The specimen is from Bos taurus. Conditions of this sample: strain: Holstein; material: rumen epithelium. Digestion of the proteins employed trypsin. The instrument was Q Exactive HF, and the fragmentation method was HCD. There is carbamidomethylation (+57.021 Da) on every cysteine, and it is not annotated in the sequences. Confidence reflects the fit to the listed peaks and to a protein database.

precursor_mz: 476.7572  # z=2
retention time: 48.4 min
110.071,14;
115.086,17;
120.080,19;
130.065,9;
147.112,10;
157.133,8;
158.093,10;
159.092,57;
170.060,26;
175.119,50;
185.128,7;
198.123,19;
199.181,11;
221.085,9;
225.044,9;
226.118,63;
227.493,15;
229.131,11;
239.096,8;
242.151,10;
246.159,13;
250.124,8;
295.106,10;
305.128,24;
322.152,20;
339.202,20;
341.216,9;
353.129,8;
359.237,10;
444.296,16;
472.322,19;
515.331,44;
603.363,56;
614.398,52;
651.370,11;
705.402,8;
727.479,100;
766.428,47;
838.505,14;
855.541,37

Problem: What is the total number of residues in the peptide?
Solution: 7 residues in total.

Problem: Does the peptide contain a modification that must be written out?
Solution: Modifications to report: none.

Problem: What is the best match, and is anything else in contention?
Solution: WYMLLAR (99%)

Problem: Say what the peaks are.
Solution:
158.093: y1-NH3
159.092: immonium W
175.119: y1
229.131: y2-NH3
246.159: y2
322.152: a2
359.237: y3
472.322: y4
603.363: y5
766.428: y6

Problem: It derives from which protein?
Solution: SC4MOL protein (MSMO1, A6H7G3), residues 135 to 141.

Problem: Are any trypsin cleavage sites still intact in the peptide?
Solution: No missed cleavages.

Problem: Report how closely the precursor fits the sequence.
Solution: -0.2 ppm, based on a calculated m/z of 476.7573.

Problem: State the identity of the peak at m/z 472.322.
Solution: mz=472.322; ion=y4; description=the last 4 residues (LLAR), charge 1+